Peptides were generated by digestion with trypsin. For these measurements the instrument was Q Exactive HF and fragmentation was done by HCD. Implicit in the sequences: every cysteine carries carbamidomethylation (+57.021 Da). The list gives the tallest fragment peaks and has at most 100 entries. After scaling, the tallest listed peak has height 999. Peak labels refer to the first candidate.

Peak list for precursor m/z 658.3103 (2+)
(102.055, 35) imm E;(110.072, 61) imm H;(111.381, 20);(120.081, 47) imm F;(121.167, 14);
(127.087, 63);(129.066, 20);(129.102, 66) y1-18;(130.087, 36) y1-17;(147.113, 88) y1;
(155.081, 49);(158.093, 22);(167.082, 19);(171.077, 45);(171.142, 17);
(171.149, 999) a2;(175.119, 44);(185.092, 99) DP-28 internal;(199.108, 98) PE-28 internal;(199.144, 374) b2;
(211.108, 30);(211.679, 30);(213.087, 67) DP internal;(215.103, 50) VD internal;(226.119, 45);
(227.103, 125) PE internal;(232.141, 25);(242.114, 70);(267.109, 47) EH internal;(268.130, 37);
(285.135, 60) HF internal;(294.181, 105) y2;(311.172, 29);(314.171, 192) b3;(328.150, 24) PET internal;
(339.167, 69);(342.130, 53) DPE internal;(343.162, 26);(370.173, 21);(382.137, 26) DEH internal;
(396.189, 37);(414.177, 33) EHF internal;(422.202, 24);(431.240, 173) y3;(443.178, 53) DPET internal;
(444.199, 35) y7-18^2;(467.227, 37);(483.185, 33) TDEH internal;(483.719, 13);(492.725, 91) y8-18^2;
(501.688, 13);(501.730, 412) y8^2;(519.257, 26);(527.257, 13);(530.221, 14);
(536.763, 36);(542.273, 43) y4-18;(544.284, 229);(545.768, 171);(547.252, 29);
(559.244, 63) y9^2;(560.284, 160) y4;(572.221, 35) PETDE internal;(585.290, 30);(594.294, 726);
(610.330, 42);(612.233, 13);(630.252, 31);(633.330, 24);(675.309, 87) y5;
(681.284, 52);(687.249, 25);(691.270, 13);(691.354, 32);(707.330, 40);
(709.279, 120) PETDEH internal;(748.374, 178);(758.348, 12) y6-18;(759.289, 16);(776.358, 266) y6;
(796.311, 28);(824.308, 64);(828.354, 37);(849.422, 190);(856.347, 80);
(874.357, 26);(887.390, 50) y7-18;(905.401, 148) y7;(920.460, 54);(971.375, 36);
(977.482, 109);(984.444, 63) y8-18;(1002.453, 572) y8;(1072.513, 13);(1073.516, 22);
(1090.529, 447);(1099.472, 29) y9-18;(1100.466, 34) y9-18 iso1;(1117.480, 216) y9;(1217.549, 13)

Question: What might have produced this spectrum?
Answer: VVDPETDEHFK
Conf.: 99%